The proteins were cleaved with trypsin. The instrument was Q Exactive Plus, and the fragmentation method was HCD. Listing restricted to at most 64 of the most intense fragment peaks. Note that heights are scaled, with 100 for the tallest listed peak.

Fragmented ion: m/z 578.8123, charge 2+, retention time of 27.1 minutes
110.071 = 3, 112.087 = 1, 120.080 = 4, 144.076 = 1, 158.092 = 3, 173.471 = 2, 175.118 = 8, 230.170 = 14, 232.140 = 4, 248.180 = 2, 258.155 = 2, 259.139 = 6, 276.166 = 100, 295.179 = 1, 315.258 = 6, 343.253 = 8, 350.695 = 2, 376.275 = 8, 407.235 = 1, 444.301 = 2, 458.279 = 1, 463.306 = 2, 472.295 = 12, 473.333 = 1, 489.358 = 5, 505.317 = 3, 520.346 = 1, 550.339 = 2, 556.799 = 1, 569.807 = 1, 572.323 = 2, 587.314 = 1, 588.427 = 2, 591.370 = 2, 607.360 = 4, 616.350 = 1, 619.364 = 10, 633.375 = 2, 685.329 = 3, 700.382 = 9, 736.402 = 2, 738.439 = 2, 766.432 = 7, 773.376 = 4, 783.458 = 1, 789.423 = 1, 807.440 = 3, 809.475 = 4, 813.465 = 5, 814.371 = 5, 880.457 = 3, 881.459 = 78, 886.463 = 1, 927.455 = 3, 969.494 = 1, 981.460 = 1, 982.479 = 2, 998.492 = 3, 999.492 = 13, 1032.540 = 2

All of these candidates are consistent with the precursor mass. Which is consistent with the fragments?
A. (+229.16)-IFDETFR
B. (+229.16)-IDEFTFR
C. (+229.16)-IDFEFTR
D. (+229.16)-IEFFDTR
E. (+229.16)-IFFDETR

Result: D, (+229.16)-IEFFDTR. The b and y ion matches total 3 for A, 5 for B, 6 for C, 9 for D and 5 for E.

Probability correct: 99%
Fragment matches: 112.087 immonium R-NH3 | 120.080 immonium F | 158.092 y1-NH3 | 175.118 y1 | 230.170 tag ion | 258.155 y2-H2O | 259.139 y2-NH3 | 276.166 y2 | 315.258 a1 | 343.253 b1 | 444.301 a2 | 472.295 b2 | 569.807 p-H2O^2+ | 591.370 a3 | 619.364 b3 | 685.329 y5 | 738.439 a4 | 766.432 b4 | 814.371 y6 | 881.459 b5
Further peaks fit a co-eluting peptide: (+229.16)-GNWADLTLQEK(+229.16), charge 3, m/z 578.32; its peaks: 376.275 y1 | 505.317 y2 | 587.314 b3 | 633.375 y3 | 773.376 b5 | 886.463 b6